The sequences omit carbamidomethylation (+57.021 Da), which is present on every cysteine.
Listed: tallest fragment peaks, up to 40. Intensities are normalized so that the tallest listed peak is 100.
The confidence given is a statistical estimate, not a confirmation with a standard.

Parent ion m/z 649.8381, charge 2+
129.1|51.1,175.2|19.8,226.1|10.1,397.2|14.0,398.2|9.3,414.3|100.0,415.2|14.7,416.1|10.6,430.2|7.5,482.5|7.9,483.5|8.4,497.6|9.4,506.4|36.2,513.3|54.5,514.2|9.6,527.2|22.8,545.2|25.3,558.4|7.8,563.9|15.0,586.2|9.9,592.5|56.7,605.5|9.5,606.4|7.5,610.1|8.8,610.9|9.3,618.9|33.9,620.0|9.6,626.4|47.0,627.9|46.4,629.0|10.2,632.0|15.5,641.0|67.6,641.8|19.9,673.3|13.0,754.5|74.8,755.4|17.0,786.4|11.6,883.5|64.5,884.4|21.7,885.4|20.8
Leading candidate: DGDKEQIVPAAR, probability 99%
Modifications: none; Bond coverage: 9 of 11; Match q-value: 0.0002; Source protein: Carbamoyl phosphate synthase large chain (carB, A0A7Y7QRS0); Protein positions: 985-996; Observed mass: 1297.662 Da
Annotation: 175.2 [y1], 397.2 [y4-17], 414.3 [y4], 415.2 [y4 isotope], 506.4 [y9^2+], 513.3 [y5], 514.2 [y5 isotope], 527.2 [b5-18], 545.2 [b5], 563.9 [y10^2+], 592.5 [y11^2+], 626.4 [y6], 641.0 [p-18^2+], 673.3 [b6], 754.5 [y7], 755.4 [y7 isotope], 786.4 [b7], 883.5 [y8], 884.4 [y8 isotope]

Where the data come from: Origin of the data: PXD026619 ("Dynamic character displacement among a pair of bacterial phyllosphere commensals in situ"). Species in the dataset: Rhizobium sp. Leaf68 and Sphingomonas sp. Leaf257. Digest: trypsin. The mass spectrometer used was Orbitrap Fusion, with HCD as the fragmentation method. Fragment masses are of low resolution, good to about 0.5 m/z.